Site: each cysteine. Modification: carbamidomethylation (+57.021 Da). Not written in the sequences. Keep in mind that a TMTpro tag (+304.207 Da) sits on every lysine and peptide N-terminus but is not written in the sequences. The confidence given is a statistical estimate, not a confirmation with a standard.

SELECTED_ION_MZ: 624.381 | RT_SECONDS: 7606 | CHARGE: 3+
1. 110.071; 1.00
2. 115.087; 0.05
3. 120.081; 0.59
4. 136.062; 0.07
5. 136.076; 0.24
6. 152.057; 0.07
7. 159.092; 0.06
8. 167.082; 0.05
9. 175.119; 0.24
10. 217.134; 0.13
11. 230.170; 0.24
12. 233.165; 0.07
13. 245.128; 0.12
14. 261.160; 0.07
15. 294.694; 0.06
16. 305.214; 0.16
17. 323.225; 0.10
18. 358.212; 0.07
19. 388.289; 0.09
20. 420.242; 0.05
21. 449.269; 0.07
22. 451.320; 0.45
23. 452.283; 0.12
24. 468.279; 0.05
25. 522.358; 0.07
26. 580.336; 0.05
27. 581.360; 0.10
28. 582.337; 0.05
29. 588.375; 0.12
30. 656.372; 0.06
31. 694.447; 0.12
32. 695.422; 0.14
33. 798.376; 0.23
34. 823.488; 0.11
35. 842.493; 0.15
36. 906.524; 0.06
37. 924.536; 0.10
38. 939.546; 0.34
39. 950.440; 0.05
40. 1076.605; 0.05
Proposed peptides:
#1 YLLETLFVHK, 99%
Mods: only the fixed ones | Formula: C78[13C]14H145N15[15N]4O21 | Theoretical neutral mass: 1870.1214 Da | Share of listed intensity explained: 55% | Cleavages seen: 7 of 9 | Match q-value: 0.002 | Protein match: Trans-2,3-enoyl-CoA reductase-like (TECRL, Q5HYJ1) | Location: 197-206
Peak assignments: 110.071: Imm-H; 120.081: Imm-F; 451.320: y1; 136.076: Imm-Y; 305.214: cleaved tag; 694.447: b3; 588.375: y2; 823.488: b4; 924.536: b5; 581.360: b2; 261.160: internal-LF; 233.165: internal-LF-CO; 294.694: y2++; 906.524: b5-H2O; 468.279: b1
Likely interfering peptide: FCADHPFLFFIR, charge 3, m/z 625.33; its peaks: 175.119: y1; 582.337: y4; 695.422: y5; 798.376: b4; 842.493: y6; 939.546: y7; 1076.605: y8

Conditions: The sample analysed here came from Homo sapiens. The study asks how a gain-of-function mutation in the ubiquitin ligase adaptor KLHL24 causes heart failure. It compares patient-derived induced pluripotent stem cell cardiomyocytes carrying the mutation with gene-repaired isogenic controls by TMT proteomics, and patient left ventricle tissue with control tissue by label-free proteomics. Proteins were proteolysed with trypsin. The instrument in this experiment was Orbitrap Exploris 480; ions were fragmented by HCD.